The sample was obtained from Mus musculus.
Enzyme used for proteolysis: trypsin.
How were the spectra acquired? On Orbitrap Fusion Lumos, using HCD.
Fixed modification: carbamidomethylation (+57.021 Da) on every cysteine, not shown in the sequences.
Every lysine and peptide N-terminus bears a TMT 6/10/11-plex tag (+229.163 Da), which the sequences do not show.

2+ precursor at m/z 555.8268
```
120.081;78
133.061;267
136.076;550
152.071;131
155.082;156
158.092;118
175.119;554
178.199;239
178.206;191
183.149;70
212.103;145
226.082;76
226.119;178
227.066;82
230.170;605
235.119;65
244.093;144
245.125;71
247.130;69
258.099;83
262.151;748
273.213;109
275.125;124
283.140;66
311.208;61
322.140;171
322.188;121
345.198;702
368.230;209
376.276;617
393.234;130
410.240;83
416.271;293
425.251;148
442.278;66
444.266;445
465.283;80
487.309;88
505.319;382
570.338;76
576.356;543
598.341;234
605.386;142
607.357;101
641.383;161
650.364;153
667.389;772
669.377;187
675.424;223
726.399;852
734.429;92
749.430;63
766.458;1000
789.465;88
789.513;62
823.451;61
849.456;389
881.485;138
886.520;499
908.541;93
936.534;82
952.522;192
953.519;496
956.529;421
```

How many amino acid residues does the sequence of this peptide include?
Number of residues: 9.

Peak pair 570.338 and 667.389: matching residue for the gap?
The difference is 97.051, which corresponds to proline (P), residue mass 97.053.

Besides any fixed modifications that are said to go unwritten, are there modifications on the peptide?
None.

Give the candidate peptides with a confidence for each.
DVPGAGPLR (0.99)

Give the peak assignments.
766.458 = y8, 726.399 = b6, 667.389 = y7, 345.198 = b1, 230.170 = whole tag, 175.119 = y1, 444.266 = b2, 416.271 = a2, 598.341 = b4, 368.230 = y3-NH3, 669.377 = b5, 226.119 = internal-PGA, 641.383 = a5, 650.364 = y7-NH3, 425.251 = y4-NH3, 158.092 = y1-NH3, 908.541 = a8, 936.534 = b8, 570.338 = y6, 442.278 = y4, 283.140 = internal-PGAG, 749.430 = y8-NH3, 823.451 = b7

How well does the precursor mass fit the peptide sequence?
Calc. m/z 555.8271, error -0.5 ppm.